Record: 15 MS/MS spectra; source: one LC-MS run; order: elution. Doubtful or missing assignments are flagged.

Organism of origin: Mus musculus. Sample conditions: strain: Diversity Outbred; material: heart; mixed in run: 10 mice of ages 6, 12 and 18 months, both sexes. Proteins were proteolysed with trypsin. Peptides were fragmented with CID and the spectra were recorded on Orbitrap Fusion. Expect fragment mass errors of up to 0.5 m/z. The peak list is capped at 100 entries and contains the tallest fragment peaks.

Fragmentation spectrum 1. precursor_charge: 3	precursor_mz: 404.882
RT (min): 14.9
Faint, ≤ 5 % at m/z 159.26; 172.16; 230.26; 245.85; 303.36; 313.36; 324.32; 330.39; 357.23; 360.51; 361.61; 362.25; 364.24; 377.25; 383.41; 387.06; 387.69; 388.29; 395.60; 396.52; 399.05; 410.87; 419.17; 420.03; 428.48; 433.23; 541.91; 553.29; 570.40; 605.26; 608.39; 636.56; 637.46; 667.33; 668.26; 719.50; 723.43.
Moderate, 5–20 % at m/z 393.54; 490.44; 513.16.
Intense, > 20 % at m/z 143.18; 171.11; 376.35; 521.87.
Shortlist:
1) GIWHNDNK(tmt) | 99%
Modified residues: a TMT 6/10/11-plex tag on K8
Labelled peaks: 521.87 = y6++ | 143.18 = a2+ | 171.11 = b2+ | 376.35 = y1+ | 513.16 = y6-H2O++ or y6-NH3++ | 490.44 = y2+ | 399.05 = p-H2O+++ | 419.17 = b7++ | 719.50 = y4+ | 377.25 = y1+ M+1

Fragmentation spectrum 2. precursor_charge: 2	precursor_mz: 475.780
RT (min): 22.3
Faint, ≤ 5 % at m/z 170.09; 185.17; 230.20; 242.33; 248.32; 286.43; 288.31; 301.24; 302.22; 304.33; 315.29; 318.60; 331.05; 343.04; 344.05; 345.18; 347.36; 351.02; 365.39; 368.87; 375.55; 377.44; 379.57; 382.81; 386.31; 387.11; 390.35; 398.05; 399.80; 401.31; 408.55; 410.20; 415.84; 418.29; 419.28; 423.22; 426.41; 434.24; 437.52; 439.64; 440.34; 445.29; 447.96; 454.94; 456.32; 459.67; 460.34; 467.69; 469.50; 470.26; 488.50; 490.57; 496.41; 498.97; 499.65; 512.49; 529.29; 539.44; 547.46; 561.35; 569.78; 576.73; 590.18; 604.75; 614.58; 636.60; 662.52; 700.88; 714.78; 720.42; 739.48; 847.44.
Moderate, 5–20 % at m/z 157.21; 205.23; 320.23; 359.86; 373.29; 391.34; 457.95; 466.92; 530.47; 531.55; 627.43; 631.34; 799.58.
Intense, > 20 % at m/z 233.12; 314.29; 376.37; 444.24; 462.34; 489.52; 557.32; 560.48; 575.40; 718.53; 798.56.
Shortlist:
1) TMSAALK(tmt) | 95%
Modified residues: a TMT 6/10/11-plex tag on K7
Labelled peaks: 376.37 = y1+ | 489.52 = y2+ | 575.40 = b6+ | 718.53 = y5+ | 560.48 = y3+ | 557.32 = b6-H2O+ | 462.34 = b5+ | 233.12 = b2+ | 444.24 = b5-H2O+ | 466.92 = p-H2O++ | 205.23 = a2+ | 373.29 = b4-H2O+ | 631.34 = y4+ | 391.34 = b4+ | 359.86 = y5++ | 320.23 = b3+ | 445.29 = b5-H2O+ M+1 | 561.35 = y3+ M+1 | 490.57 = y2+ M+1 | 377.44 = y1+ M+1

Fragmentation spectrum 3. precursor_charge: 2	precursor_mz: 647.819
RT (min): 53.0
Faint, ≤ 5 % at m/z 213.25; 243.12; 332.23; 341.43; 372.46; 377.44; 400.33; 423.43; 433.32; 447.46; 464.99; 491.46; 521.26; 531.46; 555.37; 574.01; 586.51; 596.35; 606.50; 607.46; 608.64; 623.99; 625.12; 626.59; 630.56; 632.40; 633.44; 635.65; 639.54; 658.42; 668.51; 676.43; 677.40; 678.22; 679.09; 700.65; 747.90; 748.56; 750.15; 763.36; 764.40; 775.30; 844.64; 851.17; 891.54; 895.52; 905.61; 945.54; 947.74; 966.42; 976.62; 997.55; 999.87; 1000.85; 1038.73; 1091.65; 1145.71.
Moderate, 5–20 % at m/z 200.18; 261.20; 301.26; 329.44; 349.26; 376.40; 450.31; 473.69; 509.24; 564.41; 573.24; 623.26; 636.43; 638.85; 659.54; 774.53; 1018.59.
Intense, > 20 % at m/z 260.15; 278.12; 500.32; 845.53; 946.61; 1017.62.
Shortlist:
1) (tmt)-VAMQDATAQM | 99%
Modified residues: a TMT 6/10/11-plex tag on the N-terminus
Labelled peaks: 1017.62 = b8+ | 946.61 = b7+ | 278.12 = y2+ | 845.53 = b6+ | 260.15 = y2-H2O+ | 638.85 = p-H2O++ | 349.26 = y3+ | 301.26 = a1+ | 450.31 = y4+ | 659.54 = b4+ | 774.53 = b5+ | 636.43 = y6+ | 329.44 = b1+ | 1018.59 = b8+ M+1 | 400.33 = b2+ | 332.23 = y3-NH3+ | 966.42 = y9+ | 531.46 = b3+ | 1145.71 = b9+ | 947.74 = b7+ M+1 | 895.52 = y8+ | 433.32 = y4-NH3+ | 372.46 = a2+ | 764.40 = y7+

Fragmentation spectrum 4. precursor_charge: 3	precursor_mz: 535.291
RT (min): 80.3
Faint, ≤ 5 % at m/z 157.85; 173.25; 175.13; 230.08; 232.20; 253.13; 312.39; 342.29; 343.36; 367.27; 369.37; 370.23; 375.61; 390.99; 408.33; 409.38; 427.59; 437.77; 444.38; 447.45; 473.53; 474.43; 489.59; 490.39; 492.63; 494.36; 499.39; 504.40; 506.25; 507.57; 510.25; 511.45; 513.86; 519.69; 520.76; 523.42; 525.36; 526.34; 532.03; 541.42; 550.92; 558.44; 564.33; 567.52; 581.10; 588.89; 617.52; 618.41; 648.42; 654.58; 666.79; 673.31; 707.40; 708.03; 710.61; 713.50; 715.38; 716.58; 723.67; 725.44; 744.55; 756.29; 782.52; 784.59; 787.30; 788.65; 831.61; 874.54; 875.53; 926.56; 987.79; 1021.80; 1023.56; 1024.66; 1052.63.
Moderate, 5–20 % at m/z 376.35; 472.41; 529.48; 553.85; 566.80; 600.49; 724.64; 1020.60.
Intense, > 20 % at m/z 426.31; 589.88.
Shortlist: no confident match

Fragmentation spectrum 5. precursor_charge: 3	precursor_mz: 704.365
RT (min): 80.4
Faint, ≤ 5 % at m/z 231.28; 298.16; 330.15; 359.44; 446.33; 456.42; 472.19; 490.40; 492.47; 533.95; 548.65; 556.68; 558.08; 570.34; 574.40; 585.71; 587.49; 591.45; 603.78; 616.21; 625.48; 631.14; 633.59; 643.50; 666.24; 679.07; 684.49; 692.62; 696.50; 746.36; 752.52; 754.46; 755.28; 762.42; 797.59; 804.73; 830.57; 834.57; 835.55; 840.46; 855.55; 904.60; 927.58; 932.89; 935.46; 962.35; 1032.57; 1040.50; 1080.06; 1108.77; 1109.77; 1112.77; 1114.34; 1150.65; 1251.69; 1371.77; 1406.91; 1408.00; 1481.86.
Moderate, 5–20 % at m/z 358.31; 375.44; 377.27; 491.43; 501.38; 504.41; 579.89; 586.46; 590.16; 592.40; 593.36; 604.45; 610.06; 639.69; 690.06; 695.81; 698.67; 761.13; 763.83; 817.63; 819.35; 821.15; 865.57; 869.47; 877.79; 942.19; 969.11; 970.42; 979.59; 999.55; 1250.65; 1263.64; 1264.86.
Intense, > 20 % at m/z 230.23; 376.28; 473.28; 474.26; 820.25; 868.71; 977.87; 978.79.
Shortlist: unassigned

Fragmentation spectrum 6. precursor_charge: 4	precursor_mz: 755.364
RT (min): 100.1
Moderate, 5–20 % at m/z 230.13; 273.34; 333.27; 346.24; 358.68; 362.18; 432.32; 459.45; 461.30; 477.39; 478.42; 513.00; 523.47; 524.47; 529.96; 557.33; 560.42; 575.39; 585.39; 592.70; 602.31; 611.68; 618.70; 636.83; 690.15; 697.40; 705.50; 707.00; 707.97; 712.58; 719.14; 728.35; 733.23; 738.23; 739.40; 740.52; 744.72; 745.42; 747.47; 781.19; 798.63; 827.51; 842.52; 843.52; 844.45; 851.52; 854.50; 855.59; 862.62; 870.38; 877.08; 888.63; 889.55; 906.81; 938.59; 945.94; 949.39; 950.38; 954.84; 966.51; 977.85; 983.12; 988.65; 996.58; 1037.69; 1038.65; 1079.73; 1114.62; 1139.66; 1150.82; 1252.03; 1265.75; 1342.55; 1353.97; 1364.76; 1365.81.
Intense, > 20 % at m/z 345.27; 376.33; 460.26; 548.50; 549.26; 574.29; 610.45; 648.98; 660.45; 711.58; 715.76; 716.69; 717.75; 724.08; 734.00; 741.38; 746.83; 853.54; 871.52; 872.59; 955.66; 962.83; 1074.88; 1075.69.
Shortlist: no confident match

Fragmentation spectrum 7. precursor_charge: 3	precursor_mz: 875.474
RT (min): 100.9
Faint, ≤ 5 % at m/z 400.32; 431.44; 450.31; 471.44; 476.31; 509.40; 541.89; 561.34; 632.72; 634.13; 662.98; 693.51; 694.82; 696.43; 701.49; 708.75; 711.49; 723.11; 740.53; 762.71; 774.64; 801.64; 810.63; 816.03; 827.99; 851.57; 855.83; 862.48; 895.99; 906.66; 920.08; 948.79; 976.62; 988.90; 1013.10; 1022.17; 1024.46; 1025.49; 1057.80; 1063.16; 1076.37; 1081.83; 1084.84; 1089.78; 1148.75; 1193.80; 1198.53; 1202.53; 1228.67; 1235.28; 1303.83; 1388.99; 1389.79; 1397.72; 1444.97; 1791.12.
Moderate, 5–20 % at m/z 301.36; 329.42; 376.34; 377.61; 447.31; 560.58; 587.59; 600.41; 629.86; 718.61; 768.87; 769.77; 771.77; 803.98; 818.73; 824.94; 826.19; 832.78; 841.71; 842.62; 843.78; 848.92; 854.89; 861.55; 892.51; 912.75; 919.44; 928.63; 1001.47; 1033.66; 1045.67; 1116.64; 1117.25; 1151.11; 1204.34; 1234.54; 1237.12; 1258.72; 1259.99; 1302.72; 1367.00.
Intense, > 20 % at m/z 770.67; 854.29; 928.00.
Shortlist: unknown

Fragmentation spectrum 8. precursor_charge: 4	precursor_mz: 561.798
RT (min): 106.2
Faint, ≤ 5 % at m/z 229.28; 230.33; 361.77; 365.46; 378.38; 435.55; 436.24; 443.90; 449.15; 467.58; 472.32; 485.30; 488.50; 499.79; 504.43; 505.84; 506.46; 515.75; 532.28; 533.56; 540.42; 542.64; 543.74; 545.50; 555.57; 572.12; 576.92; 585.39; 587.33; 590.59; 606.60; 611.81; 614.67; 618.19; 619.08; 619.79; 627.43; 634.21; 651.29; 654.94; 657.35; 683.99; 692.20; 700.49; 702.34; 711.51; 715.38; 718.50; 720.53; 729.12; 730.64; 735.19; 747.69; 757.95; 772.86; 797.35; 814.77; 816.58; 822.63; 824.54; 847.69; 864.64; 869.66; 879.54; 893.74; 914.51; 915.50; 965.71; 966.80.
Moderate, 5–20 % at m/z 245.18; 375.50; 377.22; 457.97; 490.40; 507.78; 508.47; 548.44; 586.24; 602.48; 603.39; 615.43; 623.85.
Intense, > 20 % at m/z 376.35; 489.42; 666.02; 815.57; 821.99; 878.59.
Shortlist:
1) (tmt)-LELDDVTSNM(ox)EQIIK(tmt) plus a sodium ion in place of a proton (+21.982 Da), site not determined | 90%
Labelled peaks: 376.35 = y1+ | 489.42 = y2+ | 815.57 = b5+ | 666.02 = y9++ | 878.59 = b13++ | 602.48 = y3+ | 490.40 = y2+ M+1 | 245.18 = y2++ | 457.97 = b6++ | 615.43 = y8++ | 508.47 = b7++ | 377.22 = y1+ M+1 | 603.39 = y3+ M+1 | 700.49 = b4+ | 816.58 = b5+ M+1 | 730.64 = y4+ | 914.51 = b6+ | 472.32 = b2+ | 715.38 = y10++ | 915.50 = b6+ M+1

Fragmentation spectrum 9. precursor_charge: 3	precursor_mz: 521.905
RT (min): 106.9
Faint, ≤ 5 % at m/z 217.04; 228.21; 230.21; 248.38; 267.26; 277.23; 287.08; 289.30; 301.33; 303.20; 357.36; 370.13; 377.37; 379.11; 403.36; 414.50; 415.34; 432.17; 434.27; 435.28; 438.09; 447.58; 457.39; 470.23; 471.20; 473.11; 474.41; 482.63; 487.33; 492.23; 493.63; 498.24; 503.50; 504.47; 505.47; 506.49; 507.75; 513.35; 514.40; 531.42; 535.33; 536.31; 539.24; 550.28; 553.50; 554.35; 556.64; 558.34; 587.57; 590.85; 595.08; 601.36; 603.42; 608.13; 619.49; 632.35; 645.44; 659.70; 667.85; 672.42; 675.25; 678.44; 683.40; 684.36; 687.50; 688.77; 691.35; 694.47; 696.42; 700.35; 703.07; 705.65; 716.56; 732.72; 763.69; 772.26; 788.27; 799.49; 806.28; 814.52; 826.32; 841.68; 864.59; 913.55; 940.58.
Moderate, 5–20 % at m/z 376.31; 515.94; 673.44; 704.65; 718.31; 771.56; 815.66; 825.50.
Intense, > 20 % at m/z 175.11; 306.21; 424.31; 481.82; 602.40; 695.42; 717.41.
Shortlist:
1) (tmt)-AWDDFFPGSDR and a sodium ion in place of a proton (+21.982 Da), position not fixed by the fragments | 90%
Labelled peaks: 717.41 = b4+ | 424.31 = y7++ | 602.40 = b3+ | 481.82 = y8++ | 695.42 = b10++ | 175.11 = y1+ | 718.31 = b4+ M+1 | 515.94 = p-H2O+++ | 301.33 = b1+ | 864.59 = b5+ | 536.31 = y5-NH3+ | 603.42 = b3+ M+1 | 535.33 = y5-H2O+ | 487.33 = b2+ | 632.35 = y10++

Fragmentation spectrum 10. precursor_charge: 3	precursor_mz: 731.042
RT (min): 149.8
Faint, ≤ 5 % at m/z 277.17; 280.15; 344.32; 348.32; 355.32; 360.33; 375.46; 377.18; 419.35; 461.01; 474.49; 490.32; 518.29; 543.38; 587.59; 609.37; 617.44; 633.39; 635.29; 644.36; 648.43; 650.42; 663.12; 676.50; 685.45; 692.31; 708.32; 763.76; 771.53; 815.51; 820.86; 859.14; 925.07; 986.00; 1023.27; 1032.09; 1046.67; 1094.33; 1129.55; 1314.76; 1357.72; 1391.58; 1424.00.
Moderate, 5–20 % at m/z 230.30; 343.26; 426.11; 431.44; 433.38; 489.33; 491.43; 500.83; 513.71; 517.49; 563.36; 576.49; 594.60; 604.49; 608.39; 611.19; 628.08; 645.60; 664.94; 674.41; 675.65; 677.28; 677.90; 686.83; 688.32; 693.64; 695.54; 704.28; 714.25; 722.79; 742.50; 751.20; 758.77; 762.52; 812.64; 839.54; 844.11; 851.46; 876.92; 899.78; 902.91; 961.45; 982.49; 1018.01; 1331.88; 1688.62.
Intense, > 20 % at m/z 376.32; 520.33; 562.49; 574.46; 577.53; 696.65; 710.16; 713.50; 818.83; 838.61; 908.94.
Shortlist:
1) (tmt)-LM(ox)C(cam)PQEIVDYIADK(tmt) plus a sodium ion in place of a proton (+21.982 Da), site not determined | 90%
Labelled peaks: 376.32 = y1+ | 838.61 = y5+ | 562.49 = y3+ | 839.54 = y5+ M+1 | 722.79 = y10++ | 677.28 = b9++ | 714.25 = y10-H2O++ | 594.60 = y8++ | 758.77 = b10++ | 343.26 = b1+ | 491.43 = y2+ | 563.36 = y3+ M+1 | 650.42 = b3+ | 815.51 = b11++ | 377.18 = y1+ M+1 | 771.53 = y11++ | 925.07 = y13++

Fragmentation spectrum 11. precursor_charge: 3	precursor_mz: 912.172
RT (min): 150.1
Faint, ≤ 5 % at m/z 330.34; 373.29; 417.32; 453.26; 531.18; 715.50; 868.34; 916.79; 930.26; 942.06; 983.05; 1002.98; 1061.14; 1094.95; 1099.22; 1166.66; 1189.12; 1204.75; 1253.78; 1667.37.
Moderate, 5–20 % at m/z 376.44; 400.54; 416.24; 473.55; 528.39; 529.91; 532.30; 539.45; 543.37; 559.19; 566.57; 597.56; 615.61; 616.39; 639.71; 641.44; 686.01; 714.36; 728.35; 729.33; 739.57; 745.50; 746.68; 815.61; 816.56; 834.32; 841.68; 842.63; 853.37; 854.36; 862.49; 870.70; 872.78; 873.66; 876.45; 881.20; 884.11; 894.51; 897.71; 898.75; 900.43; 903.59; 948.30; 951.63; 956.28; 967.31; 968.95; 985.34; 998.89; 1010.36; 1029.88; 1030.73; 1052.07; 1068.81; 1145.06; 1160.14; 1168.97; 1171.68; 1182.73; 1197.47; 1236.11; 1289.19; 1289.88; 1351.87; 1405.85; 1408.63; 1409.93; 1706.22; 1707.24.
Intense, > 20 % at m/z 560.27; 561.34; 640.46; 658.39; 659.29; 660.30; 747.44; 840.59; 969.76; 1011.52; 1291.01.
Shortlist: not identified

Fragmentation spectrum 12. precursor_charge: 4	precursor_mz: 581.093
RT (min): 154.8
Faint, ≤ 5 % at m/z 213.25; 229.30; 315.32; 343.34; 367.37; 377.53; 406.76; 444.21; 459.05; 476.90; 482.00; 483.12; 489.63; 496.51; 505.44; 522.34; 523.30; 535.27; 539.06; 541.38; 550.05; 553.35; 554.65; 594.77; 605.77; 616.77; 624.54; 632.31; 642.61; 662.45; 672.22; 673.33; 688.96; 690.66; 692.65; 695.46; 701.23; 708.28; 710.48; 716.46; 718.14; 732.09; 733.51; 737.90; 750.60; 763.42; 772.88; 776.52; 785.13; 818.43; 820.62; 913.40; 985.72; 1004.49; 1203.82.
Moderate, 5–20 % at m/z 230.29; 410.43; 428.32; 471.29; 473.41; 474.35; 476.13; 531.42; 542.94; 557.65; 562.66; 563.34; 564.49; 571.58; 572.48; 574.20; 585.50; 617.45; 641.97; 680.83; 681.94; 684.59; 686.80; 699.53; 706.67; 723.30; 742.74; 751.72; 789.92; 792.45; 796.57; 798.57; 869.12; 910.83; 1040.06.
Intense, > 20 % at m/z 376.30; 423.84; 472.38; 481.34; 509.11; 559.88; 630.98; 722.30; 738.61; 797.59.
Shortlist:
1) (tmt)-LEIPDLELADDLK(tmt)K(tmt) + a sodium ion in place of a proton (+21.982 Da) (site open) | 90%
Labelled peaks: 797.59 = b5+ | 509.11 = y9+++ | 472.38 = b2+ | 423.84 = y3++ | 481.34 = y4++ | 738.61 = b11++ | 376.30 = y1+ | 585.50 = b3+ | 798.57 = b5+ M+1 | 706.67 = y8++ | 680.83 = b10++ | 641.97 = y7++ | 473.41 = b2+ M+1 | 343.34 = b1+ | 315.32 = a1+ | 733.51 = y2+

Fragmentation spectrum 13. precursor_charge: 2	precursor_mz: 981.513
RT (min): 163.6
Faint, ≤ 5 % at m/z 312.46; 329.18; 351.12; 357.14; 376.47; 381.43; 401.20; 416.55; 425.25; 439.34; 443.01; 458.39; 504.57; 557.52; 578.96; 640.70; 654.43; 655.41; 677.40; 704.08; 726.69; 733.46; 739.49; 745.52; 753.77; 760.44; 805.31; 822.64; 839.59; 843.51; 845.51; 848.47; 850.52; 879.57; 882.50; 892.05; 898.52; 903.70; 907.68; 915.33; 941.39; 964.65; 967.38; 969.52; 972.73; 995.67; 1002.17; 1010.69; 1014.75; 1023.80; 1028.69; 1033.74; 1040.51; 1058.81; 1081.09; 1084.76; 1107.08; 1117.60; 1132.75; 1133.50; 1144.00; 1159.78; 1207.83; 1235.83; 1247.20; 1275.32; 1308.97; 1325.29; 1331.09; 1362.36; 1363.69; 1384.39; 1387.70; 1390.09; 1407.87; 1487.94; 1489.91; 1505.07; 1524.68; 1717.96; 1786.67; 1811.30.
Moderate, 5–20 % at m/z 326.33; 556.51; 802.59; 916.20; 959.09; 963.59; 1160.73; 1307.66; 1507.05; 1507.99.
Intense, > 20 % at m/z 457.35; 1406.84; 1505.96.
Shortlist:
1) (tmt)-VNPNC(cam)GSTTFVVPDLI | 99%
Modified residues: a TMT 6/10/11-plex tag on the N-terminus and carbamidomethylation on C5
Labelled peaks: 1505.96 = b12+ | 1406.84 = b11+ | 457.35 = y4+ | 556.51 = y5+ | 1507.05 = b12+ M+1 | 1307.66 = b10+ | 1160.73 = b9+ | 802.59 = y7+ | 655.41 = y6+ | 1407.87 = b11+ M+1 | 439.34 = y4-H2O+ | 972.73 = p-H2O++ | 843.51 = a6+ | 941.39 = b7-NH3+ | 1487.94 = b12-H2O+ | 1308.97 = y12+ | 903.70 = y8+ | 458.39 = y4+ M+1 | 557.52 = y5+ M+1

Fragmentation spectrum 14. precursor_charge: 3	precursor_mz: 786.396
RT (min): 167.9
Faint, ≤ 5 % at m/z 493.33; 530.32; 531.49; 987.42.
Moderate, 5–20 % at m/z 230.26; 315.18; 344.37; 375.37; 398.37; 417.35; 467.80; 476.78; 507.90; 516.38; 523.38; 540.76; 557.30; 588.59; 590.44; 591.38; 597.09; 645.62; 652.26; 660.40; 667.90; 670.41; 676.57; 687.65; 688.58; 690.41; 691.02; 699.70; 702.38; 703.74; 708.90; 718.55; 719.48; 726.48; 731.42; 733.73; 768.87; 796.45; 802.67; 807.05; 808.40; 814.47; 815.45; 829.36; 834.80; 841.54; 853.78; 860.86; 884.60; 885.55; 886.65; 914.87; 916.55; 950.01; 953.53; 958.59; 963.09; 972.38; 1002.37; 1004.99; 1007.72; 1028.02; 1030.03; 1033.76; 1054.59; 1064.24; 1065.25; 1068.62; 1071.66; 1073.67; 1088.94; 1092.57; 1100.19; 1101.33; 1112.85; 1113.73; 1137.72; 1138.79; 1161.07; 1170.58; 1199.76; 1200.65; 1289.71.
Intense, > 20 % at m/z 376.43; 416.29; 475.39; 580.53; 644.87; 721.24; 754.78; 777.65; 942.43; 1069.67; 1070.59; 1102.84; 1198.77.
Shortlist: none found

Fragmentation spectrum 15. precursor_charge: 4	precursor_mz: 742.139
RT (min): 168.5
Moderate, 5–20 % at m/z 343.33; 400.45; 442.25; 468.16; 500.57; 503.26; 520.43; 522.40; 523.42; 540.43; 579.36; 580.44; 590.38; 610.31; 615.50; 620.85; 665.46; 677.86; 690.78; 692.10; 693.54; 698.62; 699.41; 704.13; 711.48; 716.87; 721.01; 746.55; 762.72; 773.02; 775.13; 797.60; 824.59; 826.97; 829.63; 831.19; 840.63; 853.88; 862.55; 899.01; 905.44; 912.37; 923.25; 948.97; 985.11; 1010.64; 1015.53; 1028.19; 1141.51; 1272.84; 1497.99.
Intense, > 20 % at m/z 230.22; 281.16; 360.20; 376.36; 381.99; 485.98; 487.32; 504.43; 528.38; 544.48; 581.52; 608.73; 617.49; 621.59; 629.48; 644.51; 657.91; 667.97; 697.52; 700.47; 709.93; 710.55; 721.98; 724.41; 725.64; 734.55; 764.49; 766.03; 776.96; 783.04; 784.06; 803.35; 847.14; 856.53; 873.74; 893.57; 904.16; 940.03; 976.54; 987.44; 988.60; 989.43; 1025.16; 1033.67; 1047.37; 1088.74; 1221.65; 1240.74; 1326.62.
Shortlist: none found